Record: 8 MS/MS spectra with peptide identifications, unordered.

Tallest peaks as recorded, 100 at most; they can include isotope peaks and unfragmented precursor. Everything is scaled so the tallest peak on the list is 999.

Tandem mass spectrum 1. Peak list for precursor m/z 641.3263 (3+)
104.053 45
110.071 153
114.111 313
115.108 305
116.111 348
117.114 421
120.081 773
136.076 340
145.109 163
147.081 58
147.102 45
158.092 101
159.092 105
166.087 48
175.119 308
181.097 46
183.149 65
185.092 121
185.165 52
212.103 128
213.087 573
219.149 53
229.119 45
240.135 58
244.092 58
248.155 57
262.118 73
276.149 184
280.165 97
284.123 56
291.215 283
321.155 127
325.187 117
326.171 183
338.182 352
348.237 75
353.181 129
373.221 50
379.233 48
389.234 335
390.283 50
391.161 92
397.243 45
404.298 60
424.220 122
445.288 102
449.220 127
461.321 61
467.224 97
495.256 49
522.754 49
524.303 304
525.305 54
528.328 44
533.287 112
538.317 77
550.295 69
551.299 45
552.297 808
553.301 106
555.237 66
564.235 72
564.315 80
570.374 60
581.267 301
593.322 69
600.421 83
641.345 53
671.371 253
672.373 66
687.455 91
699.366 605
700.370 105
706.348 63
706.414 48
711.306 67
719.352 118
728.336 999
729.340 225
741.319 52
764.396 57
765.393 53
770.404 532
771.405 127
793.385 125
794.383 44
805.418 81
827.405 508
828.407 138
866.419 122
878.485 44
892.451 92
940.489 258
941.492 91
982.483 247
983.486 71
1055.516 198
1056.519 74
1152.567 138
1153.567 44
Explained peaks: y1 (175.12) | y2 (338.18) | y3 (467.22) | y4 (581.27) | y5 (728.34) | y6 (827.41) | y7 (940.49) | y8 (1055.52) | y9 (1152.57) | b1 (276.15) | b2 (389.23) | b3 (552.30) | b4 (699.37) | b5 (770.40) | b7 (982.48) | y1-NH3 (158.09) | y2-NH3 (321.16) | y5-NH3 (711.31) | a1 (248.16) | a3 (524.30) | a4 (671.37) | internal-PD-CO (185.09) | internal-PD (213.09) | internal-DL (229.12) | internal-NE (244.09) | internal-FN (262.12) | internal-APD (284.12) | internal-PDL (326.17) | internal-FNE (391.16) | internal-LYF (424.22) | imm(M) (104.05) | imm(F) (120.08) | imm(Y) (136.08) | intact tag (145.11) | tag reporter (114.11) | tag reporter (115.11) | tag reporter (116.11) | tag reporter (117.11) | a3 isotope (525.31) | b3 isotope (553.30) | a4 isotope (672.37) | b4 isotope (700.37) | y5 isotope (729.34) | b5 isotope (771.41) | y6 isotope (828.41) | y7 isotope (941.49) | b7 isotope (983.49) | y8 isotope (1056.52) | y9 isotope (1153.57)
Interpretation: (itraq4)-MLYFAPDLVFNEYR
Estimated probability: 0.99
Other contenders: none close

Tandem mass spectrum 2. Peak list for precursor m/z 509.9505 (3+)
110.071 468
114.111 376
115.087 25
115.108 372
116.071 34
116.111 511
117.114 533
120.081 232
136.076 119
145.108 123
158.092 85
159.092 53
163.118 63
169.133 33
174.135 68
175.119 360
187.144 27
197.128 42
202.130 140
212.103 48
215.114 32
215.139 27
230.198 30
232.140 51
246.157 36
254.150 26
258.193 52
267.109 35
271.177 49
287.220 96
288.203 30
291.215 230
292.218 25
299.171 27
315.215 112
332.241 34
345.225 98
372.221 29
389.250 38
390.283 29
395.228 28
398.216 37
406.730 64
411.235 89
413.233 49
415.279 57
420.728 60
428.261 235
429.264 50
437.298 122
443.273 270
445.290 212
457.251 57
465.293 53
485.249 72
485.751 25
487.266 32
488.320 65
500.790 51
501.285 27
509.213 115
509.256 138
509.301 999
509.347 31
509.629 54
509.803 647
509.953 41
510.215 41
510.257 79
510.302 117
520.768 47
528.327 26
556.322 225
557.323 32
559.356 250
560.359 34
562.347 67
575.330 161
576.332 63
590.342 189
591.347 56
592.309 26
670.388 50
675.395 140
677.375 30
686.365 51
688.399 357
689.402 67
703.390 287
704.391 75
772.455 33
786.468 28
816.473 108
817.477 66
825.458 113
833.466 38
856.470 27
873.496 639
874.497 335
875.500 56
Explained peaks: y1 (175.12) | y2 (288.20) | y3 (389.25) | y4 (488.32) | y5 (559.36) | y6 (688.40) | y7 (825.46) | y7^2+ (413.23) | y10^2+ (592.31) | b1 (258.19) | b2 (345.23) | b4 (556.32) | b5 (703.39) | b6^2+ (420.73) | b7^2+ (485.25) | b8^2+ (520.77) | y1-NH3 (158.09) | y2-NH3 (271.18) | y3-NH3 (372.22) | y6-H2O (670.39) | b5-NH3 (686.37) | a1 (230.20) | a4 (528.33) | a5 (675.40) | precursor^3+ (509.95) | internal-TL-CO (187.14) | internal-TL-H2O (197.13) | internal-PN (212.10) | internal-TL (215.14) | internal-HE (267.11) | imm(H) (110.07) | imm(F) (120.08) | intact tag (145.11) | tag reporter (114.11) | tag reporter (115.11) | tag reporter (116.11) | tag reporter (117.11) | b7^2+ isotope (485.75) | b4 isotope (557.32) | y5 isotope (560.36) | y6 isotope (689.40) | b5 isotope (704.39)
Interpretation: (itraq4)-LSPNFHEAVTLR
Estimated probability: 0.99
Other contenders: none close

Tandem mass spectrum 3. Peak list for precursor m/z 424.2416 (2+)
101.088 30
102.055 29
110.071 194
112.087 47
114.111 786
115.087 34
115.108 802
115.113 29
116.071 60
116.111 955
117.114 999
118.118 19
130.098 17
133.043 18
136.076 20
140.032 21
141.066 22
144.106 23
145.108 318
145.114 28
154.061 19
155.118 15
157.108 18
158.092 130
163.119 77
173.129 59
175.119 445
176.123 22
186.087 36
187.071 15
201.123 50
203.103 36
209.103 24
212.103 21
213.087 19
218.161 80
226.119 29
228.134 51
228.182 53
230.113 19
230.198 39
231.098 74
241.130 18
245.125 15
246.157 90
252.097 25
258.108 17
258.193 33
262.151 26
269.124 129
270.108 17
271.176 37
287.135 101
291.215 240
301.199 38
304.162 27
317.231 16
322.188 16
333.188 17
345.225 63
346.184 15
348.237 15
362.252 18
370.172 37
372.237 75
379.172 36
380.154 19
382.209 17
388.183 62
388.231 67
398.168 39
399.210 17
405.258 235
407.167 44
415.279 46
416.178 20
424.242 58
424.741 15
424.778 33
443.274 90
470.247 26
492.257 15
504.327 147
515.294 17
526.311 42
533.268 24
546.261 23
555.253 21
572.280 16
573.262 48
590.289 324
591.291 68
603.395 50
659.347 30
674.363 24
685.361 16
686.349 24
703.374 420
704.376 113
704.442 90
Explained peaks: y1 (175.12) | y2 (304.16) | y5 (533.27) | y6 (590.29) | b1 (258.19) | b3 (372.24) | b4 (443.27) | y1-H2O (157.11) | y1-NH3 (158.09) | y2-NH3 (287.14) | y3-NH3 (388.18) | y4-NH3^2+ (230.11) | y6-H2O (572.28) | y6-NH3 (573.26) | b5-H2O (526.31) | a1 (230.20) | a4 (415.28) | precursor^2+ (424.24) | internal-GGA (186.09) | imm(E) (102.06) | imm(R-NH3) (112.09) | intact tag (145.11) | tag reporter (114.11) | tag reporter (115.11) | tag reporter (115.11) | tag reporter (116.11) | tag reporter (117.11) | tag reporter isotope (118.12) | y1 isotope (176.12) | precursor^2+ isotope (424.74) | y6 isotope (591.29)
Interpretation: (itraq4)-IGGATER
Estimated probability: 0.99
Other contenders: none close

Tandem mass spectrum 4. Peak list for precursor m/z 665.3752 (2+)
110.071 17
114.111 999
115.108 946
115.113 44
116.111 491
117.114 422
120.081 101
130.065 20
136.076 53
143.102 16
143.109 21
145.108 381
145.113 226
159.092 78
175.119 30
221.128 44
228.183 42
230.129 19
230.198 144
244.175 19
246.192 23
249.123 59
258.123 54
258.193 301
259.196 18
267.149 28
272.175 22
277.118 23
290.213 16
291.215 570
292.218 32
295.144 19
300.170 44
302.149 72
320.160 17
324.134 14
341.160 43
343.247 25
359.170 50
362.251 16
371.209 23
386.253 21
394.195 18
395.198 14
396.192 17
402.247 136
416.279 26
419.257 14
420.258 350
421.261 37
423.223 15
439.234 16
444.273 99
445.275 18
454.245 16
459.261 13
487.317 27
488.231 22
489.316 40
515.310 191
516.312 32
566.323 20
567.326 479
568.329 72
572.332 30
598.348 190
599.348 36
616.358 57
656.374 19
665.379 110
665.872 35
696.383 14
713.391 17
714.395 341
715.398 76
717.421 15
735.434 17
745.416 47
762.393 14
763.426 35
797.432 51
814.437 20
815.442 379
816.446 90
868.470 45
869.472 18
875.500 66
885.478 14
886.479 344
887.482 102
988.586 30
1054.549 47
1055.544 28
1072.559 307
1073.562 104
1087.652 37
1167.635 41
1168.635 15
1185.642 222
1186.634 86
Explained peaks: y1 (291.22) | y2 (420.26) | y3 (567.33) | y4 (714.40) | y5 (815.44) | y6 (886.48) | y7 (1072.56) | b1 (258.19) | b2 (444.27) | b3 (515.31) | b4 (616.36) | b5 (763.43) | y2-H2O (402.25) | y4-H2O (696.38) | y5-H2O (797.43) | y6-H2O (868.47) | y7-H2O (1054.55) | b4-H2O (598.35) | b5-H2O (745.42) | a1 (230.20) | a2 (416.28) | a3 (487.32) | a5 (735.43) | precursor-H2O^2+ (656.37) | precursor^2+ (665.38) | internal-TF-CO (221.13) | internal-WA-CO (230.13) | internal-TF (249.12) | internal-WA (258.12) | internal-FF-CO (267.15) | internal-FE (277.12) | internal-FF (295.14) | internal-ATF-H2O (302.15) | internal-ATF (320.16) | internal-WAT-H2O (341.16) | internal-WAT (359.17) | internal-TFF (396.19) | imm(F) (120.08) | imm(W) (159.09) | intact tag (145.11) | tag reporter (114.11) | tag reporter (115.11) | tag reporter (115.11) | tag reporter (116.11) | tag reporter (117.11) | b1 isotope (259.20) | y1 isotope (292.22) | y2 isotope (421.26) | b2 isotope (445.28) | b3 isotope (516.31) | y3 isotope (568.33) | b4-H2O isotope (599.35) | y4 isotope (715.40) | y5 isotope (816.45) | y6-H2O isotope (869.47) | y6 isotope (887.48) | y7-H2O isotope (1055.54) | y7 isotope (1073.56)
Interpretation: (itraq4)-LWATFFEK(itraq4)
Estimated probability: 0.99
Other contenders: none close

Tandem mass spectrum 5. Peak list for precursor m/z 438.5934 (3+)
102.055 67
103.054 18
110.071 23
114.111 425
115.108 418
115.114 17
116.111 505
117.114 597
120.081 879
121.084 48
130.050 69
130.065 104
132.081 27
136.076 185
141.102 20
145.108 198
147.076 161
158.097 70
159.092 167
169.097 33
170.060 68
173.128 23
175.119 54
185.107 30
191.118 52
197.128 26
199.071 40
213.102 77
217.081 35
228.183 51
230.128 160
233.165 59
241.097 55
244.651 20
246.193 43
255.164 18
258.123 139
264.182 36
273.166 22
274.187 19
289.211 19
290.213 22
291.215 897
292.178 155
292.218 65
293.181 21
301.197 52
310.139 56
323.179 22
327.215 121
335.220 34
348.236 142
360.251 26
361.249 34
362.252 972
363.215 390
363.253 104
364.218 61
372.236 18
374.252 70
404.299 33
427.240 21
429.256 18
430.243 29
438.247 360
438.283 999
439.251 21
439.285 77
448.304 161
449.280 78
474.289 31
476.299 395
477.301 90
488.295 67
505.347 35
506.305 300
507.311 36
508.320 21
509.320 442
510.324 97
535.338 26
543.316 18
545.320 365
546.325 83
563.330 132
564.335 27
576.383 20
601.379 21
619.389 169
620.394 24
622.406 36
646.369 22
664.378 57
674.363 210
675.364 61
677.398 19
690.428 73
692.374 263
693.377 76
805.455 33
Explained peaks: y1 (291.22) | y2 (362.25) | y3 (509.32) | y3^2+ (255.16) | y4 (622.41) | b1 (292.18) | b2 (363.22) | b3 (476.30) | b4 (563.33) | b5 (692.37) | b6 (805.46) | y1-NH3 (274.19) | b4-H2O (545.32) | b5-H2O (674.36) | a1 (264.18) | a2 (335.22) | a3 (448.30) | a4 (535.34) | a5 (664.38) | internal-SE-H2O (199.07) | internal-SE (217.08) | imm(E) (102.06) | imm(F) (120.08) | intact tag (145.11) | tag reporter (114.11) | tag reporter (115.11) | tag reporter (115.11) | tag reporter (116.11) | tag reporter (117.11) | imm(F) isotope (121.08) | y1 isotope (292.22) | b1 isotope (293.18) | y2 isotope (363.25) | b2 isotope (364.22) | b3 isotope (477.30) | y3 isotope (510.32) | b4-H2O isotope (546.33) | b4 isotope (564.34) | b5-H2O isotope (675.36) | b5 isotope (693.38)
Interpretation: (itraq4)-FAISELFAK(itraq4)
Estimated probability: 0.99
Other contenders: none close

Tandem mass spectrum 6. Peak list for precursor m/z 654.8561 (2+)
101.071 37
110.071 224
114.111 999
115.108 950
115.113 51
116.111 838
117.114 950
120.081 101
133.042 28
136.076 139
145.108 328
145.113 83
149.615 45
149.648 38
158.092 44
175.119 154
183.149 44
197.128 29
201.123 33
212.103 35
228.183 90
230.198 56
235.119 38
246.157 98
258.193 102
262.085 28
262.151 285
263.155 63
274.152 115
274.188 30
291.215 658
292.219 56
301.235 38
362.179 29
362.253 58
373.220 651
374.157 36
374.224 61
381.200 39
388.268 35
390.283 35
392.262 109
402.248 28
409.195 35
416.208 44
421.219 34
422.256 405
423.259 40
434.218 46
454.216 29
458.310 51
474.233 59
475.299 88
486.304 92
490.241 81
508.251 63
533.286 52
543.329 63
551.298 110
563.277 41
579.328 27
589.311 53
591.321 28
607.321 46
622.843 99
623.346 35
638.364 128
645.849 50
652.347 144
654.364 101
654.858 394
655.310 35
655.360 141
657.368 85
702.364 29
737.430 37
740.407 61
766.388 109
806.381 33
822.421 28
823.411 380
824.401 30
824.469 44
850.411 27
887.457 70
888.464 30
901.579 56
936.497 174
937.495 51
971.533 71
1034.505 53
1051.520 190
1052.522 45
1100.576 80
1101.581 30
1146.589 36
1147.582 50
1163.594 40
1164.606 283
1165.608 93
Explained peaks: y1 (291.22) | y2 (422.26) | y3 (551.30) | y4 (652.35) | y5 (766.39) | y6 (823.41) | y7 (936.50) | y8 (1051.52) | b1 (258.19) | b2 (373.22) | b3 (486.30) | b4 (543.33) | b5 (657.37) | b7 (887.46) | y1-NH3 (274.19) | y3-H2O (533.29) | y6-NH3 (806.38) | b6-H2O (740.41) | a1 (230.20) | a3 (458.31) | precursor-H2O^2+ (645.85) | precursor^2+ (654.86) | intact tag (145.11) | tag reporter (114.11) | tag reporter (115.11) | tag reporter (115.11) | tag reporter (116.11) | tag reporter (117.11) | y1 isotope (292.22) | b2 isotope (374.22) | y2 isotope (423.26) | precursor^2+ isotope (655.36) | b7 isotope (888.46) | y7 isotope (937.50) | y8 isotope (1052.52)
Interpretation: (itraq4)-LDIGNTEMK(itraq4)
Estimated probability: 0.99
Other contenders: none close

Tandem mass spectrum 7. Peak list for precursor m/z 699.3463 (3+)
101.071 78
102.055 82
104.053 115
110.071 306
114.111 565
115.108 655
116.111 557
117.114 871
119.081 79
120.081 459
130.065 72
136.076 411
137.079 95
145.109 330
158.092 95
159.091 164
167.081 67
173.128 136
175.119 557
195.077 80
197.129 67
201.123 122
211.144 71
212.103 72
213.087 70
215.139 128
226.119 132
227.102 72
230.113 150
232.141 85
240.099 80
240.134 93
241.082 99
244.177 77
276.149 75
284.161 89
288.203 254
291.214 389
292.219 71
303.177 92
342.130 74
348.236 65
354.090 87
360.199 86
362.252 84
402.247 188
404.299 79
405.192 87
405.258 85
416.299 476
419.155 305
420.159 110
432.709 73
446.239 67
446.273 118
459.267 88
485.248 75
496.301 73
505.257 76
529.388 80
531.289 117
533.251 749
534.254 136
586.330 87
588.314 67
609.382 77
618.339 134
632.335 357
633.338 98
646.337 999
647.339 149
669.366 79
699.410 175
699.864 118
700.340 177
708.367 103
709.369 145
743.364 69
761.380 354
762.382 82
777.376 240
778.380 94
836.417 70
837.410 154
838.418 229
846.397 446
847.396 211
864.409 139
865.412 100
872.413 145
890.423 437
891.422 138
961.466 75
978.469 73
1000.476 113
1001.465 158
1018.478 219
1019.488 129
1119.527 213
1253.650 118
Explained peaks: y1 (175.12) | y2 (288.20) | y3 (402.25) | y4 (531.29) | y5 (632.34) | y6 (761.38) | y7 (890.42) | y8 (1018.48) | y9 (1119.53) | b1 (276.15) | b2 (405.19) | b3 (533.25) | b4 (646.34) | b5 (777.38) | b6 (864.41) | y1-NH3 (158.09) | y6-H2O (743.36) | y7-H2O (872.41) | y8-H2O (1000.48) | y14-H2O^2+ (837.41) | b6-H2O (846.40) | a3 (505.26) | a4 (618.34) | a6 (836.42) | internal-SI-CO (173.13) | internal-IT-H2O (197.13) | internal-SI (201.12) | internal-TQ-H2O (212.10) | internal-IT (215.14) | internal-TQ (230.11) | imm(Q) (101.07) | imm(E) (102.06) | imm(M) (104.05) | intact tag (145.11) | tag reporter (114.11) | tag reporter (115.11) | tag reporter (116.11) | tag reporter (117.11) | b3 isotope (534.25) | y5 isotope (633.34) | b4 isotope (647.34) | y6 isotope (762.38) | b5 isotope (778.38) | b6-H2O isotope (847.40) | b6 isotope (865.41) | y7 isotope (891.42) | y8 isotope (1019.49)
Interpretation: (itraq4)-MEQLMSITQEETENLR
Estimated probability: 0.90
Other contenders: none close

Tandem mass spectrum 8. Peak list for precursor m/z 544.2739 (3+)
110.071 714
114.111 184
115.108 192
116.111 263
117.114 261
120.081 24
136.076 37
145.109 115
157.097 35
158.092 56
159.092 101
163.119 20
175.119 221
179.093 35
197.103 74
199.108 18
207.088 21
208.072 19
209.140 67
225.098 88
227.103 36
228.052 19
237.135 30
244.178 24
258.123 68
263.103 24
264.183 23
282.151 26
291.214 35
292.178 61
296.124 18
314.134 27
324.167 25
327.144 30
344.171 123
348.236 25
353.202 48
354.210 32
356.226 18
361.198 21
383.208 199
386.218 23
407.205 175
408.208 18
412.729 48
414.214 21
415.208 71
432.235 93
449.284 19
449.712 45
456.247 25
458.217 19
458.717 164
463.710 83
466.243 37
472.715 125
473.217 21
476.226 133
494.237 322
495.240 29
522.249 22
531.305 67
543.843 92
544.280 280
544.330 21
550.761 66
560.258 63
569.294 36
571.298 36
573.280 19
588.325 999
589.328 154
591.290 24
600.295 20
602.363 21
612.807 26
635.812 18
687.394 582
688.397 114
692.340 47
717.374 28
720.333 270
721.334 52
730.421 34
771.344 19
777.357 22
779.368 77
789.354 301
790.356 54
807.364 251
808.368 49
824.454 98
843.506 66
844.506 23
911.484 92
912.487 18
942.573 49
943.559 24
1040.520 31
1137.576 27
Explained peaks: y1 (175.12) | y2 (361.20) | y3 (432.24) | y4 (531.31) | y5 (588.33) | y6 (687.39) | y7 (824.45) | y7^2+ (412.73) | y8 (911.48) | y8^2+ (456.25) | y9 (1040.52) | y10 (1137.58) | y10^2+ (569.29) | y11^2+ (612.81) | b1 (292.18) | b2 (407.21) | b3 (494.24) | b4 (591.29) | b5 (720.33) | b6 (807.36) | b7^2+ (472.72) | b8^2+ (522.25) | b9^2+ (550.76) | b10^2+ (600.30) | b11^2+ (635.81) | y1-NH3 (158.09) | y2-NH3 (344.17) | y3-NH3 (415.21) | y5-NH3 (571.30) | b3-H2O (476.23) | b4-H2O (573.28) | b6-H2O (789.35) | b7-H2O^2+ (463.71) | a1 (264.18) | a3 (466.24) | a5 (692.34) | a6 (779.37) | internal-VG (157.10) | internal-SH-CO (197.10) | internal-PE-CO (199.11) | internal-SH-H2O (207.09) | internal-HV-CO (209.14) | internal-SH (225.10) | internal-PE (227.10) | internal-HV (237.14) | internal-AW (258.12) | internal-SPE-H2O (296.12) | internal-SPE (314.13) | internal-SHV (324.17) | internal-GVAW (414.21) | imm(H) (110.07) | imm(F) (120.08) | imm(W) (159.09) | intact tag (145.11) | tag reporter (114.11) | tag reporter (115.11) | tag reporter (116.11) | tag reporter (117.11) | b2 isotope (408.21) | b7^2+ isotope (473.22) | b3 isotope (495.24) | y5 isotope (589.33) | y6 isotope (688.40) | b5 isotope (721.33) | b6-H2O isotope (790.36) | b6 isotope (808.37) | y8 isotope (912.49)
Interpretation: (itraq4)-FDSPESHVGVAWR
Estimated probability: 0.99
Other contenders: none close

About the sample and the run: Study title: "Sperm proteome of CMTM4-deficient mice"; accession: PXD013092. The origin of the sample is Mus musculus. Conditions of this sample: material: sperm; itraq mix: Cmtm4 knockout and wild type. The sample was digested using trypsin. The instrument was Q Exactive.